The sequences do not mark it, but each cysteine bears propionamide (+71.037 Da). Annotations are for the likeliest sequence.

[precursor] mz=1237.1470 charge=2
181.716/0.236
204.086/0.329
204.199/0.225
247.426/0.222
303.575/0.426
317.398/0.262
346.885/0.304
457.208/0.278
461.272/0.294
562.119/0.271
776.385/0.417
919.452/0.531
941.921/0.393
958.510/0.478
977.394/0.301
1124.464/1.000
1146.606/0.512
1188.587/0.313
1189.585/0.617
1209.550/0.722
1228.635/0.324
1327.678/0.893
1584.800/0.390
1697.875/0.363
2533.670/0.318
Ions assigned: y4 461.272 | y12 1327.678 | y14 +KE 1584.800 | y17^2 +AFL 958.510 | b7 776.385 | b10 +LKE 1146.606 | precursor-NH3^2 1228.635
Assignment: ISELDAFLKEPDLNEANLSNLK
Estimated probability: 0.60
Measured neutral mass: 2472.279 Da

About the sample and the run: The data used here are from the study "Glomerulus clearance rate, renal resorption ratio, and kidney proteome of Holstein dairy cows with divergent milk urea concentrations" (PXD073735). The material is from Bos taurus. Experimental condition: strain: German Holstein; material: kidney cortex and medulla; medium: total mixed ration, 15% crude protein. Proteolytic enzyme: trypsin. Mass spectrometer: Q Exactive HF.